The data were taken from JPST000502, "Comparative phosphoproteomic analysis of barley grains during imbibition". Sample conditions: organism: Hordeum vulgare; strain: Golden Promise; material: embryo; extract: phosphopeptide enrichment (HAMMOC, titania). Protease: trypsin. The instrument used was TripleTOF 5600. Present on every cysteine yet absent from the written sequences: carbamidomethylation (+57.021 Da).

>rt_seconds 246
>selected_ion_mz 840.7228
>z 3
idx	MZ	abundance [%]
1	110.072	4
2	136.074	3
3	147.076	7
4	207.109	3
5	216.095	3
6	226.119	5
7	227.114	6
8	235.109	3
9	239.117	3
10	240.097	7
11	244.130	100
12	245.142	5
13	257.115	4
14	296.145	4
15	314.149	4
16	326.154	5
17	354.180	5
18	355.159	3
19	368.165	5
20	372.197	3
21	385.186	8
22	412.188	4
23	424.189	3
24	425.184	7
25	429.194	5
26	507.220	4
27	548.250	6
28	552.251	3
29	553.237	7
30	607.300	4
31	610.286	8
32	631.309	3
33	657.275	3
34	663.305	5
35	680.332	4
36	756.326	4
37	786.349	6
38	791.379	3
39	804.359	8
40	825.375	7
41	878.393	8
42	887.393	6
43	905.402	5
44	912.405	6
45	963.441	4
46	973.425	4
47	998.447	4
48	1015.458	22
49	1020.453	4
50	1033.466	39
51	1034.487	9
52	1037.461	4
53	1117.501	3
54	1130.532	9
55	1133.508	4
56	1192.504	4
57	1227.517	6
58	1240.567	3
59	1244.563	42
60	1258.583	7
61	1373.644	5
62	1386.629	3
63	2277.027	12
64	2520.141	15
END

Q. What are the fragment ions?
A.
ion	m/z
y1 +Q	147.076
y2 +P	244.130
y6	663.305
y7 +Q	791.379
y8 +S	878.393
b3 +QQQ	385.186
b7	804.359
b8 +T	905.402
b9 +Q	1033.466
b10 +P	1130.532
b11 +Q	1258.583
b12 +Q	1386.629
b20	2277.027
y2-H2O	226.119
y3-NH3	355.159
y4-NH3	412.188
y10-NH3	1117.501
y11-H2O	1244.563
b2-H2O	239.117
b2-NH3	240.097
b4-H2O	424.189
b4-NH3	425.184
b5-H2O	552.251
b5-NH3	553.237
b7-H2O	786.349
b8-H2O	887.393
b9-H2O	1015.458
b11-H2O	1240.567
parent	2520.141
int. SF	235.109

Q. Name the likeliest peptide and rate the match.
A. QQQGQSFTQPQQQQSQSFGQPQ
Assignment confidence: 0.99
Alternatives: none close

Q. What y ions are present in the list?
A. y1, y2, y6, y7 and y8.

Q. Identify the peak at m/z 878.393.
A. Ion y8 is the peak at m/z 878.393: the last 8 residues (SQSFGQPQ), charge 1+.

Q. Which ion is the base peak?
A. m/z 244.130: y2, the last 2 residues (PQ), charge 1+.

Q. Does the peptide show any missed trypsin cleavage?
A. No site was missed.